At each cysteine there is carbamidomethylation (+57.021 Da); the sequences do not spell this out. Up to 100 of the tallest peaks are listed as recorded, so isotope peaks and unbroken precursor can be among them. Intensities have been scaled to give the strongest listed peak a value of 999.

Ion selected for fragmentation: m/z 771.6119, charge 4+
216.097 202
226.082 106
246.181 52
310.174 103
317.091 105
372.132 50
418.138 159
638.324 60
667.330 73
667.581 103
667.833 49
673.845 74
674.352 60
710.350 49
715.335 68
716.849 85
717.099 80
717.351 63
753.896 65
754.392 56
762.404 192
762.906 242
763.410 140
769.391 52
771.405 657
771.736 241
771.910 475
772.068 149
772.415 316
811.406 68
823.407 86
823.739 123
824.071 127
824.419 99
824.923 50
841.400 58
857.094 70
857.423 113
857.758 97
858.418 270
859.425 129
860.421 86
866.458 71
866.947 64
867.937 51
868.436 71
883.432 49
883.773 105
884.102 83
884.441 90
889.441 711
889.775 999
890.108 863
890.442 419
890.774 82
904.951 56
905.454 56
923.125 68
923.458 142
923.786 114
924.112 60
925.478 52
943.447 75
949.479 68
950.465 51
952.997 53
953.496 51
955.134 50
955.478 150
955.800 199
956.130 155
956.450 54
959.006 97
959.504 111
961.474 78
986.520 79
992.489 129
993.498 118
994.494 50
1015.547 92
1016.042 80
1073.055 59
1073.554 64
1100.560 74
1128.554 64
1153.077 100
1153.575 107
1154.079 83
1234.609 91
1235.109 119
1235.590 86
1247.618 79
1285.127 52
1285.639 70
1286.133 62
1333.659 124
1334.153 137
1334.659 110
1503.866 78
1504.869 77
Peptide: [Acetyl]-CNTPTYCDLGKAAKDVFNKGYGFGMVK
Confidence: 90%
Calculated mass: 3082.4351 Da | Error: -5.4 ppm | Cleavages seen: 16 of 26 | Precursor neutral mass: 3082.418 Da | Order not shown by the fragments: C1-N2, G10-K11, A12-D15, G20-Y21, G22-M25, V26-K27
Peak identities: y2 246.181, b2 317.091, b3 418.138, y6 638.324, y24^4+ 667.330, y24^4+ iso1 667.581, y24^4+ iso2 667.833, y12^2+ 673.845, y12^2+ iso1 674.352, y22^3+ 823.407, y22^3+ iso1 823.739, y22^3+ iso2 824.071, y8-NH3 841.400, y23^3+ 857.094, y23^3+ iso1 857.423, y23^3+ iso2 857.758, y8 858.418, y8 iso1 859.425, y8 iso2 860.421, y16^2+ 866.458, y24^3+ 889.441, y24^3+ iso1 889.775, y24^3+ iso2 890.108, y24^3+ iso3 890.442, y25^3+ 923.125, y25^3+ iso1 923.458, y25^3+ iso2 923.786, y18^2+ 959.006, y18^2+ iso1 959.504, y9 986.520, y19^2+ 1015.547, y19^2+ iso1 1016.042, y20^2+ 1073.055, y20^2+ iso1 1073.554, y10 1100.560, y21^2+ 1153.077, y21^2+ iso1 1153.575, y21^2+ iso2 1154.079, y22^2+ 1234.609, y22^2+ iso1 1235.109, y11 1247.618, y23^2+ 1285.127, y23^2+ iso1 1285.639, y23^2+ iso2 1286.133, y24^2+ 1333.659, y24^2+ iso1 1334.153, y24^2+ iso2 1334.659

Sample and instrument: Organisms in this study: Homo sapiens and Mus musculus. Cleaved with trypsin. These spectra were measured on Q Exactive.